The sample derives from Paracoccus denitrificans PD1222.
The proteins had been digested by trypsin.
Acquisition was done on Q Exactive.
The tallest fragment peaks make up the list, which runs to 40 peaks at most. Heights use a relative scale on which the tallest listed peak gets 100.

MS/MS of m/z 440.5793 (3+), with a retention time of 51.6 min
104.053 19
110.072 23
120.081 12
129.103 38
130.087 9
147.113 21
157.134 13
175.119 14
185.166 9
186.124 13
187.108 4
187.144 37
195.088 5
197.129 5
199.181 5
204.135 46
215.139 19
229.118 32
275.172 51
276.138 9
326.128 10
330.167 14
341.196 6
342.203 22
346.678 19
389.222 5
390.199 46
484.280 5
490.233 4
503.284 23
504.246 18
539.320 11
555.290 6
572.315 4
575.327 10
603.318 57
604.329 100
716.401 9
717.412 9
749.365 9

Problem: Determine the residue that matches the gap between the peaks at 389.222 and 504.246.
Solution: Observed difference: 115.024. Matching residue: aspartate (D). Residue mass: 115.027.

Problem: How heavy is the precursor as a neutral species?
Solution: 1318.716 Da [(m/z − 1.00728) × 3].

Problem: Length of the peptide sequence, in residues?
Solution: The peptide is 12 residues long.

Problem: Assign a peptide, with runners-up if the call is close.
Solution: M[Oxidation]KLDVITLDAGK
ID confidence: 99%
Not ruled out: nothing close

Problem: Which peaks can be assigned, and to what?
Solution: 147.113 = y1, 204.135 = y2, 275.172 = y3, 390.199 = y4, 503.284 = y5, 604.329 = y6, 717.412 = y7, 276.138 = b2, 389.222 = b3, 504.246 = b4, 603.318 = b5, 716.401 = b6, 129.103 = y1-18, 130.087 = y1-17, 186.124 = y2-18, 187.108 = y2-17, 539.320 = b5-64, 575.327 = a5, 187.144 = internal IT-28, 197.129 = internal IT-18, 215.139 = internal IT, 229.118 = internal LD, 330.167 = internal TLD, 104.053 = imm M